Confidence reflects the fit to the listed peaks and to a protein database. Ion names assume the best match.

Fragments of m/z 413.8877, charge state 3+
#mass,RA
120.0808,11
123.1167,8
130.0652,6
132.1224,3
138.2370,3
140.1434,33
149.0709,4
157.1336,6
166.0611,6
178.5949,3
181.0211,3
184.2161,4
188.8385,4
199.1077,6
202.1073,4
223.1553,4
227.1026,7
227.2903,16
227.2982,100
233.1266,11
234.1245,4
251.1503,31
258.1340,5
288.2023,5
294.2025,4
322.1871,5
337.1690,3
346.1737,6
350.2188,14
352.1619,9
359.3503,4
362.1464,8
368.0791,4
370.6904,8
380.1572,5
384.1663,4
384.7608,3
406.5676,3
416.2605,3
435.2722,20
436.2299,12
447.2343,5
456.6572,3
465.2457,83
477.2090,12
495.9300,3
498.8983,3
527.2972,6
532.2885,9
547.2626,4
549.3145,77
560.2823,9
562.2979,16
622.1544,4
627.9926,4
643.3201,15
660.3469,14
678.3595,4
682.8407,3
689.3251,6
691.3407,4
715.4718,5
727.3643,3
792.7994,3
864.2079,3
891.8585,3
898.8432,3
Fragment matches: 120.0808 imm F | 199.1077 internal PE-CO | 223.1553 a2 | 227.1026 internal PE | 233.1266 b4²⁺ | 251.1503 b2 | 288.2023 y2 | 337.1690 b6-H2O²⁺ | 346.1737 b6²⁺ | 350.2188 b3 | 352.1619 internal HVD | 435.2722 y3 | 447.2343 b4-H2O | 465.2457 b4 | 532.2885 y4-NH3 | 547.2626 internal ENFR | 549.3145 y4 | 562.2979 b5 | 660.3469 y5-H2O | 678.3595 y5 | 691.3407 b6
Matches: {"LHVDPENFRL": "confident"}
Mass error: +0.4 ppm
Intensity explained: 48%
Bonds covered: 7 of 9
Precursor neutral mass: 1238.641 Da
Termini: one end was not made by the enzyme

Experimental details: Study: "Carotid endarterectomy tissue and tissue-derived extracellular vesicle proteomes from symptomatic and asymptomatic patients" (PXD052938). The sample was prepared from Homo sapiens. Protease used: trypsin. Instrument: Orbitrap Exploris 480, HCD.